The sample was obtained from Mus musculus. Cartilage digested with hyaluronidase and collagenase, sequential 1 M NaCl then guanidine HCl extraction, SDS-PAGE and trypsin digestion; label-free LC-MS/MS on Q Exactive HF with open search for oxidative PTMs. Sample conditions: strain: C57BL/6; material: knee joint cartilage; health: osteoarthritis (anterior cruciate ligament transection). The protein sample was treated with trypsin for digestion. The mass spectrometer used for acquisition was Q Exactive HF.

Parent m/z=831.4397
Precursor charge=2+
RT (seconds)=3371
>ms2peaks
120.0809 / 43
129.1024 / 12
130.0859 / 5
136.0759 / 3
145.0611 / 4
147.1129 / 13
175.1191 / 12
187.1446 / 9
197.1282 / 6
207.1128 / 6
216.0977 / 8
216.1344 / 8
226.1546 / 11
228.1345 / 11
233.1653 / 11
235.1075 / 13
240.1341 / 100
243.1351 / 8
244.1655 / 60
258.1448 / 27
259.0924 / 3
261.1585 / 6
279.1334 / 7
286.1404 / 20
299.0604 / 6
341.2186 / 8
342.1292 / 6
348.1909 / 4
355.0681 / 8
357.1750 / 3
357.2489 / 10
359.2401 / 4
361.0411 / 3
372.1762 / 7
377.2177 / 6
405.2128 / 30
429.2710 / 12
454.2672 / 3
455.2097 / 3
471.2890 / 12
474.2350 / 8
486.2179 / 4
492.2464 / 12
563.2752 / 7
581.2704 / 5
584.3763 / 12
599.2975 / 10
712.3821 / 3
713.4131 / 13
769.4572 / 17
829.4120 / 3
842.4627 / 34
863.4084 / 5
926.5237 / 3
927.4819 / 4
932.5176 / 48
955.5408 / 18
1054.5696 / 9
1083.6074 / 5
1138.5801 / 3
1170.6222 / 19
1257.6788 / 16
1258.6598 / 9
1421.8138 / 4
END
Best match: (carb)-TLFSSQIEELNLPK (confidence 90%)
Modified residues: carbamylation on the N-terminus
Chemical formula: C74H120N18O25
Theoretical neutral mass: 1660.8672 Da
Precursor mass error: -1.4 ppm
Share of listed intensity explained: 70%
Taxon: Mus musculus
Ion assignments:
240.13 b2-H2O
244.17 y2
120.08 imm F
842.46 y7
405.21 b3
258.14 b2
1170.62 y10
955.54 y8
1257.68 y11
235.11 int(FS)
147.11 y1
713.41 y6
471.29 y4
492.25 b4
129.10 y1-H2O
584.38 y5
228.13 int(LN)
226.15 y2-H2O
233.17 int(LF-CO)
357.25 y3
341.22 int(LNL)
474.24 b4-H2O
216.10 int(SQ)
243.14 int(IE)
372.18 int(IEE)
377.22 a3
261.16 int(LF)
207.11 int(FS-CO)
130.09 y1-NH3
1083.61 y9
145.06 b1
486.22 int(EELN)
348.19 int(LFS)
454.27 y4-NH3
259.09 int(EE)
357.18 int(ELN)